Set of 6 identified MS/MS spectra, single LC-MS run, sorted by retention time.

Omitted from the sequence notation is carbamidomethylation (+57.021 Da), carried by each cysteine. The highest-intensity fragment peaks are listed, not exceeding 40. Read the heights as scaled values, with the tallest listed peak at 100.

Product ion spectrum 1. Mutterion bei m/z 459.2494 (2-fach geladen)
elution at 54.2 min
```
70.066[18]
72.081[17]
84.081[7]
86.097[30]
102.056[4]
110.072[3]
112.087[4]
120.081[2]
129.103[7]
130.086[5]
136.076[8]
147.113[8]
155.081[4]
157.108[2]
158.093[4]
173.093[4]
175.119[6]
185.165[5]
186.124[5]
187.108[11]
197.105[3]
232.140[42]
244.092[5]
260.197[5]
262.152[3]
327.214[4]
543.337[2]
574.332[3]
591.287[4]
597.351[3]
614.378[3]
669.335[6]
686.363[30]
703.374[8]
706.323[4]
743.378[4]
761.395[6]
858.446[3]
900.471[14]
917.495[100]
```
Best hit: RGLPFDGR
Reliability: very strong, 98%
PTMs: none
Mass error: -4.0 ppm
Residues whose order the peaks leave open: G2-L3, P4-D6
Ions assigned:
P immonium	70.066
L/I immonium	86.097
R-NH3 immonium	112.087
F immonium	120.081
y1-H2O	157.108
y1-NH3	158.093
y1	175.119
b2-NH3	197.105
y2	232.140
b3	327.214
y5	591.287
b6-NH3	669.335
b6	686.363
b7	743.378
y7	761.395
prec	917.495

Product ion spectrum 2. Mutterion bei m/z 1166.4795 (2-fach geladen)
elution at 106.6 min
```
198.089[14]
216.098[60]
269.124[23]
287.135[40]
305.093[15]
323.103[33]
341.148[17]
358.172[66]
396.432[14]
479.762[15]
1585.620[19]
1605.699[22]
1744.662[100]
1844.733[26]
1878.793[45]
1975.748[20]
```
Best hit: NTAAMVCSLENREECLMCGS
Reliability: strong, 90%
PTMs: only the fixed ones
Mass error: +1.0 ppm
Residues whose order the peaks leave open: N1-T2, M5-V6, C7-E14, C15-M17, C18-S20
Ions assigned:
b2-H2O	198.089
b2	216.098
b3-H2O	269.124
b3	287.135
y3-H2O	305.093
y3	323.103
b4-NH3	341.148
b4	358.172
b14	1605.699
y14	1744.662

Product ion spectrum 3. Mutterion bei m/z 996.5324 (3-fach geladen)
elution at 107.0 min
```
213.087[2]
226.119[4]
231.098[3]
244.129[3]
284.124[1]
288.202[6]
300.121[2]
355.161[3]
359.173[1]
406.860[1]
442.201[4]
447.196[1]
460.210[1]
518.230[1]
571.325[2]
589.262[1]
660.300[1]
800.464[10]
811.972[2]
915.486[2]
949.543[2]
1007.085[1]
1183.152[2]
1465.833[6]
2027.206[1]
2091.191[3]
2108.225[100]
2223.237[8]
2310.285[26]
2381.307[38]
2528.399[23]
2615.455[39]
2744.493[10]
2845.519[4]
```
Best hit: AATESFASDPILYRPVAVALDTKGPEIR
Reliability: very strong, 99%
PTMs: none
Mass error: -0.3 ppm
Residues whose order the peaks leave open: P10-I11, L12-R14, P15-L20, T22-K23, G24-E26, I27-R28
Ions assigned:
int DP	213.087
b3-H2O	226.119
int TE	231.098
b3	244.129
int GPE	284.124
y2	288.202
int SDP	300.121
b4-H2O	355.161
b5-H2O	442.201
b5	460.210
y5	571.325
b6-H2O	589.262
b7-H2O	660.300
y7	800.464
y8	915.486
y17²⁺	949.543
y14	1465.833
y19-NH3	2091.191
y19	2108.225
y20	2223.237
y21	2310.285
y22	2381.307
y23	2528.399
y24	2615.455
y25	2744.493
y26	2845.519

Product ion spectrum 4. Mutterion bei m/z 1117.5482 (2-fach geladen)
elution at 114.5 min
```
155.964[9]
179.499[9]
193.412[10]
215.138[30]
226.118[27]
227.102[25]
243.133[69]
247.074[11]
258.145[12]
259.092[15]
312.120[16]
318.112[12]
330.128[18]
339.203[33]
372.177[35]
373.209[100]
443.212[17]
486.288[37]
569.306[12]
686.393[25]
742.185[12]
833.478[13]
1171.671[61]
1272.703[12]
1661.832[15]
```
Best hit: IEEAMDGSETPQLFTVLPEK
Reliability: strong, 90%
PTMs: none
Mass error: -0.3 ppm
Residues whose order the peaks leave open: I1-E2, M5-E9, P11-L13, F14-V16, P18-K20
Ions assigned:
a2	215.138
int PQ	226.118
int PE	227.102
b2	243.133
int MD	247.074
y2-H2O	258.145
int EE	259.092
int EEA-H2O	312.120
int AMD	318.112
int EEA	330.128
int PQL	339.203
b3	372.177
y3	373.209
b4	443.212
y4	486.288
y7	833.478
y10	1171.671
y11	1272.703

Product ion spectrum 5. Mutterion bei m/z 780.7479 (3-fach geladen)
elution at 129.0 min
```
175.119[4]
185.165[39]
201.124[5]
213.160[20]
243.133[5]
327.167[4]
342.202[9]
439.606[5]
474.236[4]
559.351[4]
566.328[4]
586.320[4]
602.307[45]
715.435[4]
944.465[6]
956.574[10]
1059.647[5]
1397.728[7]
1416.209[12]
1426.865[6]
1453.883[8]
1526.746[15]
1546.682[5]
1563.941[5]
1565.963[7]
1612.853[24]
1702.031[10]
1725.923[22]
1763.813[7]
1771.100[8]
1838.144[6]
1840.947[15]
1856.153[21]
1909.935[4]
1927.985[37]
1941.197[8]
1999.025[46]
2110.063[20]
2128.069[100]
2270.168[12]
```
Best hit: VIEASDIVLEVLDARDPLGCR
Reliability: strong, 90%
PTMs: only the fixed ones
Mass error: +2.7 ppm
Residues whose order the peaks leave open: V1-I2, V8-D13, A14-D16, P17-C20
Ions assigned:
y1	175.119
a2	185.165
b2	213.160
int IE	243.133
b3	342.202
y5	602.307
y8	944.465
y14	1612.853
y15	1725.923
y16	1840.947
y17	1927.985
y18	1999.025
y19-H2O	2110.063
y19	2128.069

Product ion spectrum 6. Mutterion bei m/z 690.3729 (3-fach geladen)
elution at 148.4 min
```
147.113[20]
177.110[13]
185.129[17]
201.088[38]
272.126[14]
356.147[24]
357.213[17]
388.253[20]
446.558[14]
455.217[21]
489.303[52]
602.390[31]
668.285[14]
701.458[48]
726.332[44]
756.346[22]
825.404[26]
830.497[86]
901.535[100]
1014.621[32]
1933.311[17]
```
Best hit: ETPEEVAAEVLAEVITAAVK
Reliability: strong, 90%
PTMs: none
Mass error: +1.4 ppm
Residues whose order the peaks leave open: E1-A7, A8-V10, A17-V19
Ions assigned:
y1	147.113
int LA	185.129
int AE	201.088
int AAE	272.126
int PEE	356.147
int ITAA	357.213
y4	388.253
int PEEV	455.217
y5	489.303
y6	602.390
y7	701.458
b7	756.346
y8	830.497
y9	901.535
y10	1014.621

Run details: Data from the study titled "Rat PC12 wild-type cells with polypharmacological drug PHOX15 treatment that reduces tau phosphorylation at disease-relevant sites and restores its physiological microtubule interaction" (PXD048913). The sample was obtained from Rattus norvegicus. Protease: trypsin. Note that the instrument was Q Exactive.